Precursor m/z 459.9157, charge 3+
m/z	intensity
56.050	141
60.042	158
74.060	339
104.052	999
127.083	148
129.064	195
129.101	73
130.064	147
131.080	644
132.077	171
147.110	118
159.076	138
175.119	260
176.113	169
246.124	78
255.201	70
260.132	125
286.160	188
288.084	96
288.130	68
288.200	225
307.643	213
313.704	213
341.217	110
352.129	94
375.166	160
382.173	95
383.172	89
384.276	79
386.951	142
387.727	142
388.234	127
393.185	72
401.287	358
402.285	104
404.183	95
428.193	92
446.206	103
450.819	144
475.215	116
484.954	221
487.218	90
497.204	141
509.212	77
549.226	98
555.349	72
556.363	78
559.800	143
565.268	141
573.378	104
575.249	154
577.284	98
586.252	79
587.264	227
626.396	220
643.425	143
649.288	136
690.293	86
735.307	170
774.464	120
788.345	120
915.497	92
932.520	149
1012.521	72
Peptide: SATWSAMAK[Carbamyl]ILR
Match probability: 90%
Other contenders: none
Mods: carbamylation on K9 | Molecular formula: C60H100N18O17S | Calculated monoisotopic mass: 1376.7235 Da | Cleavages seen: 8 of 11 | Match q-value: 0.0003 | Order taken from the database: S1-A2, S5-A6, A8-K9
Ion assignments: 74.06 imm T | 104.05 imm M | 131.08 a2 | 159.08 b2 | 175.12 y1 | 288.20 y2 | 313.70 y5-17(2+) | 375.17 TWS internal | 401.29 y3 | 428.19 b4-18 | 446.21 b4 | 559.80 y9(2+) | 586.25 b6-18 | 626.40 y5-17 | 643.43 y5 | 735.31 b7 | 774.46 y6 | 788.35 b8-18 | 915.50 y8-17 | 932.52 y8

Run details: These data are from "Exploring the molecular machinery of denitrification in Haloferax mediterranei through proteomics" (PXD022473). The biological source of the sample is Haloferax mediterranei ATCC 33500. Sample details: strain: R-4 (ATCC 33500); material: membrane fraction (detergent micelles); genotype: wild type; treatment: anaerobic with 50 mM nitrate (denitrifying); time: 6 days anaerobic incubation; medium: 20% salt water with 0.5% yeast extract; extract: Triton X-100 solubilised membrane proteins; method: reversed-phase peptide LC, positive ESI QTOF, Auto MS/MS. Digest: trypsin. MS/MS fragmentation: CID.